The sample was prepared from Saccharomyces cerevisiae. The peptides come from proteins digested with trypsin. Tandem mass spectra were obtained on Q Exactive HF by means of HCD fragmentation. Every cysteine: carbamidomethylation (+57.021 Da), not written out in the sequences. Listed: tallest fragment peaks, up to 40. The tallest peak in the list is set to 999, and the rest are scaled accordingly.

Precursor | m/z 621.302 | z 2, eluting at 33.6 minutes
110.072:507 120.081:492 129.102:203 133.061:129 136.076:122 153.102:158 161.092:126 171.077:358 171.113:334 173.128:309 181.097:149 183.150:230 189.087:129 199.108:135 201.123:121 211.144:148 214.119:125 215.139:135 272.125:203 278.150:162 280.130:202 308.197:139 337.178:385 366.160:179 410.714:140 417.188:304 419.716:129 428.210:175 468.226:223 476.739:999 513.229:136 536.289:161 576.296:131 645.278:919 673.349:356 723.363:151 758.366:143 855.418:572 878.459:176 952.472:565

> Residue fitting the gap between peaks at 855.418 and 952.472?
Observed difference: 97.054. Matching residue: proline (P). Residue mass: 97.053.

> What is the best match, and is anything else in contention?
TSTPPLPMHFN
Confidence in the match: 0.99

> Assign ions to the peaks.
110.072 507 immonium H
120.081 492 immonium F
129.102 203 ?
133.061 129 y1
136.076 122 ?
153.102 158 ?
161.092 126 a2
171.077 358 b2-H2O
171.113 334 int(TP-CO)
173.128 309 ?
181.097 149 int(TP-H2O)
183.150 230 int(PL-CO)
189.087 129 b2
199.108 135 int(TP)
201.123 121 ?
211.144 148 int(PL)
214.119 125 ?
215.139 135 ?
272.125 203 b3-H2O
278.150 162 ?
280.130 202 y2
308.197 139 int(PPL)
337.178 385 ?
366.160 179 int(PMH)
410.714 140 ?
417.188 304 y3
419.716 129 ?
428.210 175 y7 2+
468.226 223 y8-NH3 2+
476.739 999 y8 2+
513.229 136 int(PMHF)
536.289 161 int(PPLPM)
576.296 131 int(PLPMH)
645.278 919 y5
673.349 356 int(PPLPMH)
723.363 151 int(PLPMHF)
758.366 143 y6
855.418 572 y7
878.459 176 ?
952.472 565 y8

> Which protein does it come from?
cAMP-dependent protein kinase regulatory subunit (BCY1, P07278), residues 129 to 139.

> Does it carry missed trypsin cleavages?
Missed sites: 0.